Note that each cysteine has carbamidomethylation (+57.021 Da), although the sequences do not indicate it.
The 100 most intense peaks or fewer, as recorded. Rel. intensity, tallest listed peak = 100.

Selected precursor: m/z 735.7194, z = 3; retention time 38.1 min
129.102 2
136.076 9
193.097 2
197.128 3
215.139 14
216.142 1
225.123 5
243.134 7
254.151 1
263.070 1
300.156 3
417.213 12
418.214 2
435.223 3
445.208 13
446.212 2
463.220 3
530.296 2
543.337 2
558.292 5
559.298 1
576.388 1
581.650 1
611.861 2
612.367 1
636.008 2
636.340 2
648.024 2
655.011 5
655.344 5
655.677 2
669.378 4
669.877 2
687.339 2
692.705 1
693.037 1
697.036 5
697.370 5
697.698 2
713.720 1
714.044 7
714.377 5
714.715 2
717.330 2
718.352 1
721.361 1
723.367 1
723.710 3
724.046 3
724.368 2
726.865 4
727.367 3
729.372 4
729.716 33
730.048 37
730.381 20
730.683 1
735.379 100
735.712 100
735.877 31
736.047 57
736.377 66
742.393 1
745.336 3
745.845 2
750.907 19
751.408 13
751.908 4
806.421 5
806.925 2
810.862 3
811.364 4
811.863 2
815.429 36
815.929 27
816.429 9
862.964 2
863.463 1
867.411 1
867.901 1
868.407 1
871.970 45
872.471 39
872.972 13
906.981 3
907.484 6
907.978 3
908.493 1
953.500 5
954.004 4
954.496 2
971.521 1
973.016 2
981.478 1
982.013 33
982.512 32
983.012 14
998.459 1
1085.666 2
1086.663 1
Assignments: 1085.666 -> y10, 543.337 -> y10(2+), 611.861 -> y11(2+) +H, 669.378 -> y12(2+) +D, 750.907 -> y13(2+) +Y, 815.429 -> y14(2+) +E, 871.970 -> y15(2+) +L, 953.500 -> y16(2+) +Y, 636.008 -> y16(3+), 982.013 -> y17(2+) +G, 655.011 -> y17(3+), 692.705 -> y18(3+) +L, 243.134 -> b2 +EL, 300.156 -> b3 +G, 463.220 -> b4 +Y, 129.102 -> y1-18, 742.393 -> y13-17(2+), 806.421 -> y14-18(2+), 862.964 -> y15-18(2+), 973.016 -> y17-18(2+), 225.123 -> b2-18, 445.208 -> b4-18, 558.292 -> b5-18, 687.339 -> b6-18, 215.139 -> a2, 435.223 -> a4, 729.716 -> precursor-18(3+), 136.076 -> imm Y, 216.142 -> a2 iso1, 446.212 -> b4-18 iso1, 559.298 -> b5-18 iso1, 612.367 -> y11(2+) iso1, 636.340 -> y16(3+) iso1, 655.344 -> y17(3+) iso1, 655.677 -> y17(3+) iso2, 669.877 -> y12(2+) iso1, 693.037 -> y18(3+) iso1, 730.048 -> precursor-18(3+) iso1, 730.381 -> precursor-18(3+) iso2, 751.408 -> y13(2+) iso1, 751.908 -> y13(2+) iso2, 806.925 -> y14-18(2+) iso1, 815.929 -> y14(2+) iso1, 816.429 -> y14(2+) iso2, 863.463 -> y15-18(2+) iso1, 872.471 -> y15(2+) iso1, 872.972 -> y15(2+) iso2, 954.004 -> y16(2+) iso1, 982.512 -> y17(2+) iso1, 983.012 -> y17(2+) iso2, 1086.663 -> y10 iso1
Sequence: ELGYLEYDHPEIAVTVKTK (confidence 99%)
PTMs: none
Molecular formula: C101H157N23O32
Monoisotopic mass: 2204.1365 Da
Share of listed intensity explained: 51%
Neutral mass: 2204.136 Da

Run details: The sample: run type: standard. Spectra were acquired by HCD fragmentation. The sample consists of synthetic peptides.